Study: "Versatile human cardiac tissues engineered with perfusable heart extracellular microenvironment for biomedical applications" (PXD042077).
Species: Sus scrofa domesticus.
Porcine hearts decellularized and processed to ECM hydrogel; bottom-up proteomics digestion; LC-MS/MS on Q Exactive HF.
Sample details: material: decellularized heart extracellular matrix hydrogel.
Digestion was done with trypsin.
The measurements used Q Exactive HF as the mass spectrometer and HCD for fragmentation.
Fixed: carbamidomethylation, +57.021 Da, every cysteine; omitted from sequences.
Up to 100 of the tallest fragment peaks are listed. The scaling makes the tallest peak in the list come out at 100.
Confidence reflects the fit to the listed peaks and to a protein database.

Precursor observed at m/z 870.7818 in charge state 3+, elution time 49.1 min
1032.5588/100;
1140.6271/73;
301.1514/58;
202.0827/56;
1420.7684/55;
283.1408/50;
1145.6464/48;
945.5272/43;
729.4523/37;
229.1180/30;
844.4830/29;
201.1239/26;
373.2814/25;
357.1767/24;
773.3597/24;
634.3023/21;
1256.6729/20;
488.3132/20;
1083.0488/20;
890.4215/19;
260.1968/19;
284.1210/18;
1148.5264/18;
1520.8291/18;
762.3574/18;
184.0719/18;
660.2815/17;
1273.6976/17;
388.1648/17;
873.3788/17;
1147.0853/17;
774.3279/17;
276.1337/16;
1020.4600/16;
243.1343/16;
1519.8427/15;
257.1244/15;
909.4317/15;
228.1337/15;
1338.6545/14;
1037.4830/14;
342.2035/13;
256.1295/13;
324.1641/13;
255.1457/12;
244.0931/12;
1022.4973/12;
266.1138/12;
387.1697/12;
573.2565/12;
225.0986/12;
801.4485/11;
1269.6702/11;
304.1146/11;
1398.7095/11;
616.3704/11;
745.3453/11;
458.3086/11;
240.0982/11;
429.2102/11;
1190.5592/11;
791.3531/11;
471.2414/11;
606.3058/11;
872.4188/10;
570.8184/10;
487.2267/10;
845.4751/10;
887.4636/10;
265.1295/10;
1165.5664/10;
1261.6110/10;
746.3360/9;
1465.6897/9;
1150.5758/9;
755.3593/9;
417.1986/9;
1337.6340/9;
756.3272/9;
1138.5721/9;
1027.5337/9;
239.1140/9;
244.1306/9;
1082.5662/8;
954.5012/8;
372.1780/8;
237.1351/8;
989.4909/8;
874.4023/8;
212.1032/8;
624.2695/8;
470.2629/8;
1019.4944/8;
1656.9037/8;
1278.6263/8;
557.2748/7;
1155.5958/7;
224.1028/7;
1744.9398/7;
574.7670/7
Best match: NSVQQFYSHVFQISTDLQDLIK
Match confidence: confident
Calculated monoisotopic mass: 2609.3126 Da | Precursor mass error: +4.2 ppm | Explained intensity: 55% | Cleavages seen: 17 of 21 | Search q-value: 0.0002 | Protein: EMILIN-2 (EMILIN2, A0A0B8RTQ8) | Precursor neutral mass: 2609.324 Da
Marked peaks:
| m/z | ion |
|---|---|
| 1032.5588 | y9 |
| 301.1514 | b3 |
| 202.0827 | b2 |
| 1420.7684 | y12 |
| 283.1408 | b3-H2O |
| 1145.6464 | y10 |
| 945.5272 | y8 |
| 729.4523 | y6 |
| 844.4830 | y7 |
| 201.1239 | int IS |
| 373.2814 | y3 |
| 357.1767 | int DLQ |
| 1256.6729 | y11-NH3 |
| 488.3132 | y4 |
| 1083.0488 | y18-NH3^2+ |
| 260.1968 | y2 |
| 284.1210 | b3-NH3 |
| 184.0719 | b2-H2O |
| 1273.6976 | y11 |
| 388.1648 | int YSH |
| 1147.0853 | y19-NH3^2+ |
| 276.1337 | int QF |
| 1519.8427 | y13 |
| 257.1244 | int QQ |
| 228.1337 | int VQ |
| 244.0931 | int QD |
| 225.0986 | int SH |
| 304.1146 | int STD |
| 616.3704 | y5 |
| 429.2102 | b4 |
| 1190.5592 | b10 |
| 1465.6897 | b12 |
| 417.1986 | int ISTD |
| 1337.6340 | b11 |
| 1027.5337 | y17^2+ |
| 1082.5662 | y18-H2O^2+ |
| 237.1351 | int HV |
| 470.2629 | int LQDL |
| 1656.9037 | y14 |
| 557.2748 | b5 |
| 1155.5958 | y19^2+ |
Further peaks fit a co-eluting peptide: DILEEPEIDLDVALR (2+), giving b2 229.1180, b3 342.2035, y4 458.3086, y7 801.4485, y10 1140.6271, y11 1269.6702, y12 1398.7095